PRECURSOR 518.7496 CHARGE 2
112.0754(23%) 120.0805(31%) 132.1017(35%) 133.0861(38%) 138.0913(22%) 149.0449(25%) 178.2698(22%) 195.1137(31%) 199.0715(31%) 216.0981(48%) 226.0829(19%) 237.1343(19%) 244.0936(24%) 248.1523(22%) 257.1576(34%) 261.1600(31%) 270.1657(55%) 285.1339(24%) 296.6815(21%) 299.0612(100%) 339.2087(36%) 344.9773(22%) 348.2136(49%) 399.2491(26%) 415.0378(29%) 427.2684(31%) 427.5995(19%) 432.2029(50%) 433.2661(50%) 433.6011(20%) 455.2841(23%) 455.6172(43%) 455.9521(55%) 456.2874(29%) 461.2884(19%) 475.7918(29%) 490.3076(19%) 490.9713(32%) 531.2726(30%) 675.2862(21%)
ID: NEFFHVML
Assignment confidence: high, 85%
Next best: -
Elemental formula: C49H69N11O12S | Precursor error: -0.1 ppm | Matched intensity: 14% | Protein match: Mitotic checkpoint serine/threonine-protein kinase BUB1 (BUB1, O43683)
Annotated peaks: 120.0805 (imm(F)) | 132.1017 (y1+) | 216.0981 (a2+) | 226.0829 (b2-H2O+) | 244.0936 (b2+) | 675.2862 (b5+)

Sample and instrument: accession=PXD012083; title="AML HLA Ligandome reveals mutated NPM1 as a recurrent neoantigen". The biological material was derived from Homo sapiens. Sample details: clinical group: acute myeloid leukemia; extract: HLA-bound peptides (immunoprecipitation). Keep in mind that nobody digested this sample with a protease before measuring it. Acquired with HCD fragmentation.